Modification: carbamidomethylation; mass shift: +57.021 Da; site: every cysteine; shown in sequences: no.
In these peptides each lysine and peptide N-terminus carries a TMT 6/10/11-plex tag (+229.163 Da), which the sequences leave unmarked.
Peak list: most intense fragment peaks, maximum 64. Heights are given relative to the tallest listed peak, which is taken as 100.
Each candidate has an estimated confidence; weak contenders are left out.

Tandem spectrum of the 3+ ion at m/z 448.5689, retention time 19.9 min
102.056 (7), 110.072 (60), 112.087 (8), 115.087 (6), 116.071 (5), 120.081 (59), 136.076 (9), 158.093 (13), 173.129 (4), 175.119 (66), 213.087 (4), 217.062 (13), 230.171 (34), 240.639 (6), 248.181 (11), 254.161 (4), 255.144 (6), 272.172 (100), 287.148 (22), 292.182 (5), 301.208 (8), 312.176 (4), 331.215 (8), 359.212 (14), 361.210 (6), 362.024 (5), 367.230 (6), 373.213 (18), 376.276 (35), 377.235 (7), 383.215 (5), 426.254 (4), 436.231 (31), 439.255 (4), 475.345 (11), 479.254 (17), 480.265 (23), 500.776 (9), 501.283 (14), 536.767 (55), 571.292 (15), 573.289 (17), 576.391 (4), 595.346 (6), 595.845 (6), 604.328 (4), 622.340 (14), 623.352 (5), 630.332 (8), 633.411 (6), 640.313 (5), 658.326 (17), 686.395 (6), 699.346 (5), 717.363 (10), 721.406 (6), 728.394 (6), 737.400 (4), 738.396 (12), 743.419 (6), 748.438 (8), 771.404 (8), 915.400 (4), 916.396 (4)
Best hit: VGDESFPAHR (probable, 95%)
Mods: only the fixed ones; Elemental formula: C56[13C]4H91N16[15N]O18; Theoretical neutral mass: 1342.6833 Da; Bonds covered: 7 of 9; From protein: POZ (BTB) and AT hook containing zinc finger 1 (Patz1, A0A0G2K420); Species: Rattus norvegicus; Precursor neutral mass: 1342.685 Da; Residues the ladder does not order: V1-D3
Marked peaks: y1 (175.119); y2 (312.176); y3 (383.215); y4 (480.265); y4^2+ (240.639); b3 (501.283); b4 (630.332); b5 (717.363); y1-NH3 (158.093); b5-H2O (699.346); immonium E (102.056); immonium H (110.072); immonium R-NH3 (112.087); immonium F (120.081); intact tag (230.171)

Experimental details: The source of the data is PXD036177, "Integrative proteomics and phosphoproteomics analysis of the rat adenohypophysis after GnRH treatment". Sample from Rattus norvegicus. The proteins underwent trypsin digestion. Instrument: Q Exactive HF; fragmentation: HCD.